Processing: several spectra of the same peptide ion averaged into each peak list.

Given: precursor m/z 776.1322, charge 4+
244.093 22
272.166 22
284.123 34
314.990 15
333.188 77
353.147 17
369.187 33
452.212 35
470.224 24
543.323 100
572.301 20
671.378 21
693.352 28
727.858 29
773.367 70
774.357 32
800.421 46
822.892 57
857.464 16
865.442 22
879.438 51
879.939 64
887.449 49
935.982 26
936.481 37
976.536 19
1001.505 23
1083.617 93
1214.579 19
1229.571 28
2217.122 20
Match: RPDGSVIRFDGNAC(cam)VLLN(deam)N(deam)NSEQPIGTR
How sure: likely, 70%
Not ruled out: RPDGSVIRFDGNAC(cam)VLLN(deam)NN(deam)SEQPIGTR (unlikely, 10%); RPDGSVIRFDGNAC(cam)VLLNN(deam)N(deam)SEQPIGTR (unlikely, 5%)
These differ only in where the modification sits.
Protein: Large ribosomal subunit protein uL14 (rplN, P0ADY3); Species: Escherichia coli
Matched peaks for the first candidate: 272.166 -> y5^2 | 333.188 -> y3 | 369.187 -> b3 | 543.323 -> y5 | 572.301 -> b10^2 | 671.378 -> y6 | 693.352 -> b13^2 | 773.367 -> b14^2 | 800.421 -> y7 | 822.892 -> b15^2 | 879.438 -> b16^2 | 879.939 -> b16^2 iso1 | 887.449 -> y8 | 935.982 -> b17^2 | 936.481 -> b17^2 iso1 | 1001.505 -> y9

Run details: The origin of the sample is Escherichia coli. MS/MS fragmentation: HCD.